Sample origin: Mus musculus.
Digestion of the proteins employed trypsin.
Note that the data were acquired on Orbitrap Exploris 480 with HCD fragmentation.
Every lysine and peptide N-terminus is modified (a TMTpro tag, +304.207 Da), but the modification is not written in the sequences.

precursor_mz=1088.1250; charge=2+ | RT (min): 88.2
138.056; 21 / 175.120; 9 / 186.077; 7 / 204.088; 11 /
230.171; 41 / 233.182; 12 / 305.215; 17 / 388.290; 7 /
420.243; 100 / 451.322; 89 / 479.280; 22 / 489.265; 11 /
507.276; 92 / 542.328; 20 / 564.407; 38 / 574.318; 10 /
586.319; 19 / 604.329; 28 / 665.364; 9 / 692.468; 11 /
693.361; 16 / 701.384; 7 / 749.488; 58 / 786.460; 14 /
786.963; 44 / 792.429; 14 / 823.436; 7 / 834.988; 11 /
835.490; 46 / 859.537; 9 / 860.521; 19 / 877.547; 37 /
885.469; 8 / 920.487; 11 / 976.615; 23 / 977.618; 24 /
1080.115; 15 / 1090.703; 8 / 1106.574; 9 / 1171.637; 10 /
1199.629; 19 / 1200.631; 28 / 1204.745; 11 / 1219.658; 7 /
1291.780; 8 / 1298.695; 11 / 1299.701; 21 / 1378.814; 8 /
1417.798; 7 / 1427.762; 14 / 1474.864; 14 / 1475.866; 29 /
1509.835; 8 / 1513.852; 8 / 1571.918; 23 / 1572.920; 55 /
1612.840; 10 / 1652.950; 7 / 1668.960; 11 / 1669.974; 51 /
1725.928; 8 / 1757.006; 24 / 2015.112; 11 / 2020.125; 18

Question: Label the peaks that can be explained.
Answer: {"intact tag": 305.215, "b1": 420.243, "y1": 451.322, "a2": 479.280, "b2-H2O": 489.265, "b2": 507.276, "y2": 564.407, "b3-H2O": 586.319, "b3": 604.329, "y3": 692.468, "b4": 701.384, "y4": 749.488, "y12^2": 786.460, "y13^2": 834.988, "y5-NH3": 860.521, "y5": 877.547, "b6": 885.469, "y6": 976.615, "y6 13C": 977.618, "a9": 1171.637, "b9": 1199.629, "b9 13C": 1200.631, "b10": 1298.695, "y11": 1474.864, "y12": 1571.918, "y13": 1668.960}

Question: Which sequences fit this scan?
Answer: DSPPPSSNIVQGQIK
Confidence in the match: secure, 99%

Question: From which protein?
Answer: WD repeat-containing protein 7 (Wdr7, Q920I9), residues 934 to 948.

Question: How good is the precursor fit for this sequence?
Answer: theoretical_mz=1088.1169; error=+7.5 ppm.

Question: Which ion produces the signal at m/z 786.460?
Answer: At m/z 786.460 the ion is y12^2, which denotes the last 12 residues (PPSSNIVQGQIK), charge 2+.